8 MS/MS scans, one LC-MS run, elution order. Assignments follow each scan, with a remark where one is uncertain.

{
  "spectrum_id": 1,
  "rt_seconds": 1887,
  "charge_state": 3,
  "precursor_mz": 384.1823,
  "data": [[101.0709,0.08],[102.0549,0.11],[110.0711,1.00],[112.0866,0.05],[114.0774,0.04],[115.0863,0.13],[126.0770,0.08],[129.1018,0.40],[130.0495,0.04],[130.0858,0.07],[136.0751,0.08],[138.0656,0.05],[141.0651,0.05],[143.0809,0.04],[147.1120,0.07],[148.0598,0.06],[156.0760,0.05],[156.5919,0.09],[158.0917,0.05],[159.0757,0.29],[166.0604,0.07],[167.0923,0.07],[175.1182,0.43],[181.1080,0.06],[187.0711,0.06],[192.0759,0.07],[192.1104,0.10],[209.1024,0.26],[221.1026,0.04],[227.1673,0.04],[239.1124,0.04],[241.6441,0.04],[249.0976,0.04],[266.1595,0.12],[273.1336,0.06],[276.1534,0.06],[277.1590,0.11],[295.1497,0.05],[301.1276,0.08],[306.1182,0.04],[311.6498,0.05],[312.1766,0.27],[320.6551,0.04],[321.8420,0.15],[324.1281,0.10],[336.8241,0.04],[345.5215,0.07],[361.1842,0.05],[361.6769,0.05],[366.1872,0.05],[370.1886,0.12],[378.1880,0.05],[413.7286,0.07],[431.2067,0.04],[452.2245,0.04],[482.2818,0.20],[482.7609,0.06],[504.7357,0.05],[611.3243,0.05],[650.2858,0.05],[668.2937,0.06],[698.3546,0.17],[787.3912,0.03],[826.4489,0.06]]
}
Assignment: unassigned

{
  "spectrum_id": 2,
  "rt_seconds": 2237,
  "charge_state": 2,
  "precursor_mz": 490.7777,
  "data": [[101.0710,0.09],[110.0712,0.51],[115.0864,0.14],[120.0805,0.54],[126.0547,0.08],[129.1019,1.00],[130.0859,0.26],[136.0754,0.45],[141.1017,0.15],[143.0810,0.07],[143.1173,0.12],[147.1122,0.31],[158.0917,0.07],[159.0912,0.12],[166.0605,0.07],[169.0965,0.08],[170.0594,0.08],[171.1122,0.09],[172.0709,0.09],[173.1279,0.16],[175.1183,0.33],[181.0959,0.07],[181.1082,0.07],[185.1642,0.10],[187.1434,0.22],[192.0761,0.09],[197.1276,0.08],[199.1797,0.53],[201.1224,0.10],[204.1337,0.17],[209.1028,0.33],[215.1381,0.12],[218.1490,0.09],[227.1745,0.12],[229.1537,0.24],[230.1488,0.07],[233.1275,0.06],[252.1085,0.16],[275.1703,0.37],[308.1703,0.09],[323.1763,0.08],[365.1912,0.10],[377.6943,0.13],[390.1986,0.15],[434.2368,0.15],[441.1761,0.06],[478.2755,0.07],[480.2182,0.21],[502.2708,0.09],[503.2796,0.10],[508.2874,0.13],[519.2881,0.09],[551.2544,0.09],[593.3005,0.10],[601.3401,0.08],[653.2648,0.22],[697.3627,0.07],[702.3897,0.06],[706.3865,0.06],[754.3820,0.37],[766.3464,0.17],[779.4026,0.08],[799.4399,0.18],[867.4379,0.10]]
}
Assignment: not identified

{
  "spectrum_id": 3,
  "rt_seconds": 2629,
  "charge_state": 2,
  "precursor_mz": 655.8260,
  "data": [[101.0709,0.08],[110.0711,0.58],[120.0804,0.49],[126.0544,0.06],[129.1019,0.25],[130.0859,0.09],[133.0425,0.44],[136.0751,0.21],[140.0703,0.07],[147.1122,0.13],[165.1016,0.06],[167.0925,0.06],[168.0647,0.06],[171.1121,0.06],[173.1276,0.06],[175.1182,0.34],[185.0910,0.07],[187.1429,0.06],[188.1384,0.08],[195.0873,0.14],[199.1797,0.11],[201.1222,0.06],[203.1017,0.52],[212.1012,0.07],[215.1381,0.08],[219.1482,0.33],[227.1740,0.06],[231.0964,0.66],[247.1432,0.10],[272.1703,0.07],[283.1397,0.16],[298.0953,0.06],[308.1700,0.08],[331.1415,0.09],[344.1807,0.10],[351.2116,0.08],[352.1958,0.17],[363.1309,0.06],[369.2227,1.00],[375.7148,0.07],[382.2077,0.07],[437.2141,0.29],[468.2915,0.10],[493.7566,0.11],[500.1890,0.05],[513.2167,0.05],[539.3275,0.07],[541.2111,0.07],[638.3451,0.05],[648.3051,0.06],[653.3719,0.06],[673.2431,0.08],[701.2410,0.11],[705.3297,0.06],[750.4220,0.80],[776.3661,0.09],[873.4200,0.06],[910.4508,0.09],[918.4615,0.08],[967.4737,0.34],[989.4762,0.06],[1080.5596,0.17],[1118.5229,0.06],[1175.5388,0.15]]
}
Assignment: TELGC(cam)PNAVPPR, secure
Monoisotopic mass: 1309.6449 Da; Precursor mass error: -5.7 ppm; Taxon: Homo sapiens; Stretches of unproven order: T1-E2
Assignments: y1 +R 175.1182 | y2 +P 272.1703 | y3 +P 369.2227 | y4 +V 468.2915 | y5 +A 539.3275 | y6 +N 653.3719 | y7 +P 750.4220 | y7^2+ 375.7148 | y8 +C(cam) 910.4508 | y9 +G 967.4737 | y10 +L 1080.5596 | b2 +TE 231.0964 | b3 +L 344.1807 | y3-H2O 351.2116 | y3-NH3 352.1958 | b11-H2O 1118.5229 | a2 203.1017 | internal-LG 171.1121 | internal-PN 212.1012 | internal-PNA 283.1397 | internal-LGC(cam) 331.1415 | internal-PNAV 382.2077 | imm. C(cam) 133.0425

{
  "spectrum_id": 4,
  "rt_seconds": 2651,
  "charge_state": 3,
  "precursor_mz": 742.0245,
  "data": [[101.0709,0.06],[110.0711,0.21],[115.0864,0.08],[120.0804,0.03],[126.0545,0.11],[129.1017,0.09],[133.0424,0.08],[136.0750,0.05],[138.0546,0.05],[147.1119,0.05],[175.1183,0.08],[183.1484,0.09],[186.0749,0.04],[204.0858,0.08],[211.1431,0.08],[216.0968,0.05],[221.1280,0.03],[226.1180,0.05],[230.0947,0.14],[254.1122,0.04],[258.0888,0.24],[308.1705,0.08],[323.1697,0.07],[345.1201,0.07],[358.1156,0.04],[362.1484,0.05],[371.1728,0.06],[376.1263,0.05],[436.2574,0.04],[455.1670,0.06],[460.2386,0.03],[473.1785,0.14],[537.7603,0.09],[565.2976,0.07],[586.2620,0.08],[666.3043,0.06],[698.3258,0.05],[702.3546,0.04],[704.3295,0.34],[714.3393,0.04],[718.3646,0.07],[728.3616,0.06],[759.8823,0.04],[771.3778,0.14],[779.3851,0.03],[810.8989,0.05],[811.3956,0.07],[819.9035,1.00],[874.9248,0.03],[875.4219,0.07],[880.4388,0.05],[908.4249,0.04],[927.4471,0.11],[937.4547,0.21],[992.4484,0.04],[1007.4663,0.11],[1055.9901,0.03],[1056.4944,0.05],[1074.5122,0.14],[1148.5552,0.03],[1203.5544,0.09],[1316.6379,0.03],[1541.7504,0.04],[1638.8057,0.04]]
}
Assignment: IPC(cam)SQPPQIEHGTIN(hexnac)SSR, favoured / IPC(cam)SQPPQIEHGTINSS(hexnac)R, outside chance / IPC(cam)SQPPQIEHGTINS(hexnac)SR, outside chance
Taxon: Homo sapiens
Assignments for the leading candidate: y1 +R 175.1183 | y4 +N(hexnac)SS 666.3043 | y5 +I 779.3851 | y6 +T 880.4388 | y7 +G 937.4547 | y8 +H 1074.5122 | y8^2+ 537.7603 | y9 +E 1203.5544 | y10 +I 1316.6379 | y12 +PQ 1541.7504 | y12^2+ 771.3778 | y13 +P 1638.8057 | y13^2+ 819.9035 | y15^2+ +SQ 927.4471 | y16^2+ +C(cam) 1007.4663 | y17^2+ +P 1055.9901 | y17^3+ 704.3295 | b2 +IP 211.1431 | b3 +C(cam) 371.1728 | b5 +SQ 586.2620 | b8 +PPQ 908.4249 | y8-H2O 1056.4944 | y13-H2O^2+ 810.8989 | y13-NH3^2+ 811.3956 | y14-H2O^2+ 874.9248 | y14-NH3^2+ 875.4219 | b13-H2O^2+ 714.3393 | a2 183.1484 | internal-SQ 216.0968 | internal-QP 226.1180 | internal-PC(cam)-CO 230.0947 | internal-PC(cam) 258.0888 | internal-QPP 323.1697 | internal-PC(cam)S 345.1201 | internal-C(cam)SQ-H2O 358.1156 | internal-C(cam)SQ 376.1263 | internal-PC(cam)SQ 473.1785 | internal-PPQIE 565.2976 | internal-PPQIEH 702.3546 | imm. Q 101.0709 | imm. H 110.0711 | imm. C(cam) 133.0424

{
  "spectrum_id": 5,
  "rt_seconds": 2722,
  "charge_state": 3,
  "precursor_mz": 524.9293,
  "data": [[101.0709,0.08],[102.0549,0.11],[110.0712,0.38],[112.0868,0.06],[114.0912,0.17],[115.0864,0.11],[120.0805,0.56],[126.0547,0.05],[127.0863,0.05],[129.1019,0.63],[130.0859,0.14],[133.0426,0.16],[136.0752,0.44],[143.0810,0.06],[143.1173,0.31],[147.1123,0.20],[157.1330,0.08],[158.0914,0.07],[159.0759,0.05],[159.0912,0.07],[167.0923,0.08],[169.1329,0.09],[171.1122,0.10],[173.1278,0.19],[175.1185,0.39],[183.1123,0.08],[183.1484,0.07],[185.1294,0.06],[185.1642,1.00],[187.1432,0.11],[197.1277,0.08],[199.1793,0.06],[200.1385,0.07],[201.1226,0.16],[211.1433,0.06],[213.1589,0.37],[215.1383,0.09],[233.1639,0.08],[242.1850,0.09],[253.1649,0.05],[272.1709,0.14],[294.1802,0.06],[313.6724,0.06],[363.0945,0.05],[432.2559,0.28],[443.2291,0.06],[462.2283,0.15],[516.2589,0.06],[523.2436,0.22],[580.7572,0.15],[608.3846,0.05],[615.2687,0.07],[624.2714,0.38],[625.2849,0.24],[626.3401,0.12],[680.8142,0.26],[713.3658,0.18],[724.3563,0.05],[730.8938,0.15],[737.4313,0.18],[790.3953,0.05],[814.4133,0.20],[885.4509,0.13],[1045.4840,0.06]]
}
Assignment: LVLSDC(cam)ATSH(cam)GSLR, favoured
Assignments: y1 +R 175.1185 | y4 +GSL 432.2559 | y5 +H(cam) 626.3401 | y5^2+ 313.6724 | y6 +S 713.3658 | y7 +T 814.4133 | y8 +A 885.4509 | y8^2+ 443.2291 | y9 +C(cam) 1045.4840 | y9^2+ 523.2436 | y10^2+ +D 580.7572 | y11^2+ +S 624.2714 | y12^2+ +L 680.8142 | b2 +LV 213.1589 | y1-NH3 158.0914 | y11-H2O^2+ 615.2687 | a2 185.1642 | internal-LS-CO 173.1278 | internal-LS-H2O 183.1123 | internal-LS 201.1226 | internal-SDC(cam) 363.0945 | imm. H 110.0712 | imm. R-NH3 112.0868 | imm. C(cam) 133.0426

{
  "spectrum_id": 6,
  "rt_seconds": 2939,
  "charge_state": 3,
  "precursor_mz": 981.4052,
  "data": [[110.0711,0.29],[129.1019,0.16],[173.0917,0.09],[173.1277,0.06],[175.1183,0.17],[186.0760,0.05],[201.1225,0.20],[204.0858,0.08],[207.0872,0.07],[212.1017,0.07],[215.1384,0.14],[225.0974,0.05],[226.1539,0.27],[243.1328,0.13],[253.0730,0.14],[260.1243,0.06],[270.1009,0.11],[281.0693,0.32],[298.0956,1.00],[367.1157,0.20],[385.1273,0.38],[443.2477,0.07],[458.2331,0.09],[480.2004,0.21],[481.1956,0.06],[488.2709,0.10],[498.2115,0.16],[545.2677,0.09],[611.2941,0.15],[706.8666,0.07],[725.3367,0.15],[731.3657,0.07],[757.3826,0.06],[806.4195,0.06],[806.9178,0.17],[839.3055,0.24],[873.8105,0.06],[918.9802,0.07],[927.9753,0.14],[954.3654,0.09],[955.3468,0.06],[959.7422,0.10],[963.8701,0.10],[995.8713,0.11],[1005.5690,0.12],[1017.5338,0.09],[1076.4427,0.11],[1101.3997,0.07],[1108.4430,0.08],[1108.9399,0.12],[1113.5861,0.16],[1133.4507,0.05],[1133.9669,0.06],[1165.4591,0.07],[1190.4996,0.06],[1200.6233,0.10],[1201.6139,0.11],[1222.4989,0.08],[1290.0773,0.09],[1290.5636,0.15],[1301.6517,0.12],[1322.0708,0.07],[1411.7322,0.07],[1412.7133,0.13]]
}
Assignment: C(cam)HSIINPKPFHSNC(cam)M(ox)FDTC(cam)NC(cam)ER as its M+2 isotope, probable
Monoisotopic mass: 2939.2030 Da; Taxon: Homo sapiens; Stretches of unproven order: C1-H2, P7-K8, P9-F10, H11-M15, F16-D17, T18-E22
Assignments: y1 +R 175.1183 | y6 839.3055 | y8 +FD 1101.3997 | y13^2+ 873.8105 | y15^2+ +PF 995.8713 | y17^2+ +PK 1108.4430 | y18^2+ +N 1165.4591 | y21^2+ +SII 1322.0708 | b2 +C(cam)H 298.0956 | b3 +S 385.1273 | b4 +I 498.2115 | b5 +I 611.2941 | b6 +N 725.3367 | y15-CH4SO^2+ 963.8701 | y17-CH4SO^2+ 1076.4427 | b3-H2O 367.1157 | b4-H2O 480.2004 | a2 270.1009 | internal-SI-CO 173.1277 | internal-SI 201.1225 | internal-HS-H2O 207.0872 | internal-NP 212.1017 | internal-HS 225.0974 | internal-PK 226.1539 | imm. H 110.0711 | y17^2+ isotope 1108.9399

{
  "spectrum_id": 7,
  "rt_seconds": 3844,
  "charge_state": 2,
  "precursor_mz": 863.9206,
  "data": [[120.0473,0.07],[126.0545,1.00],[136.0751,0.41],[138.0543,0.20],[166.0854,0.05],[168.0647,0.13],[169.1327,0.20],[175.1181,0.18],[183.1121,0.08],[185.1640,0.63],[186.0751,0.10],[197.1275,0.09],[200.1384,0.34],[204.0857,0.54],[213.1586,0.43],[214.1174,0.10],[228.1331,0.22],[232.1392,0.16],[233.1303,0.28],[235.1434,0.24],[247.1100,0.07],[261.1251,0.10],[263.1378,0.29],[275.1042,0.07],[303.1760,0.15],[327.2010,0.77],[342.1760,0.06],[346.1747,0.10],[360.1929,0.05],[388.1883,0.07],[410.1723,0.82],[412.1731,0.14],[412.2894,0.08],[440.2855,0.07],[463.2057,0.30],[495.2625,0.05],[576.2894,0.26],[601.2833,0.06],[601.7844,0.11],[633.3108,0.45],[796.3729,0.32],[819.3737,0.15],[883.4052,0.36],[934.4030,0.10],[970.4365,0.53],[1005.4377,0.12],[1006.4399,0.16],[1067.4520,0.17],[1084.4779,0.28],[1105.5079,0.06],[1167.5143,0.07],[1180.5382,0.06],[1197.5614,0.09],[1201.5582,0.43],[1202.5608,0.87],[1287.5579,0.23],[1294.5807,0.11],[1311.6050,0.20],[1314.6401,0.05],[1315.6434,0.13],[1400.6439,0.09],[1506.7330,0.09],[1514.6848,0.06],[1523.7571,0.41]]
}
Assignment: LVNLN(hexnac)SSYGLC(cam)AGR, favoured
Assignments: y1 +R 175.1181 | y2 +G 232.1392 | y3 +A 303.1760 | y4 +C(cam) 463.2057 | y5 +L 576.2894 | y6 +G 633.3108 | y7 +Y 796.3729 | y8 +S 883.4052 | y9 +S 970.4365 | y10 +N(hexnac) 1287.5579 | y11 +L 1400.6439 | y12 +N 1514.6848 | b2 +LV 213.1586 | b3 +N 327.2010 | b4 +L 440.2855 | a2 185.1640 | a4 412.2894 | imm. Y 136.0751

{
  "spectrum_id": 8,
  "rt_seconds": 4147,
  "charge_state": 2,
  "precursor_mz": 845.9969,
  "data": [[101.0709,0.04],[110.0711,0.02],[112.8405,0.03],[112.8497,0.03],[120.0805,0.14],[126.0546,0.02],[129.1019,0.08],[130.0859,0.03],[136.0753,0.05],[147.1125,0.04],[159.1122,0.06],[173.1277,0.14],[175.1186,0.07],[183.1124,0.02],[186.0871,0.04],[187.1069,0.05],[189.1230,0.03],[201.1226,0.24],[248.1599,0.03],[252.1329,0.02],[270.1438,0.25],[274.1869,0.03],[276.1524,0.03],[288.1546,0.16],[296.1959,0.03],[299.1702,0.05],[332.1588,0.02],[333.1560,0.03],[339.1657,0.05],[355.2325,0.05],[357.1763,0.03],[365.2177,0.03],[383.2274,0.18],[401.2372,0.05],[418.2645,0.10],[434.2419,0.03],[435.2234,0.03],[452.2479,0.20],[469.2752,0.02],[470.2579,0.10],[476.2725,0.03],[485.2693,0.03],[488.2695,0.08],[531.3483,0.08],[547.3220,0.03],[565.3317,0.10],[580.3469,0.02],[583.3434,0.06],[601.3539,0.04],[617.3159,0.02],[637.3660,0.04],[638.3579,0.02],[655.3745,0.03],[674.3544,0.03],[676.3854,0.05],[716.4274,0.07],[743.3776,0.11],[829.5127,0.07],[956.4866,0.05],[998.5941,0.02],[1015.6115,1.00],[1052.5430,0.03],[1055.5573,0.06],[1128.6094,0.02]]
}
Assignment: LLQSLRVELKAYEK as its M+1 isotope, uncertain
Assignments: y1 +K 147.1125 | y2 +E 276.1524 | y5 +KAY 638.3579 | b3 +LLQ 355.2325 | y1-H2O 129.1019 | y1-NH3 130.0859 | imm. Q 101.0709 | imm. Y 136.0753

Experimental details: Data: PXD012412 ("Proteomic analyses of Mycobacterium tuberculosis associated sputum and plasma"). Species listed for the study: Mycobacterium tuberculosis and Homo sapiens. Proteomic survey of sputum and blood plasma from people with active tuberculosis, latent tuberculosis and healthy individuals, aiming to find biomarkers that distinguish infection outcomes. Conditions of this sample: extract: FASP tryptic digest. The peptides come from proteins digested with trypsin. The fragmentation method was HCD, and the measurements were made on Q Exactive.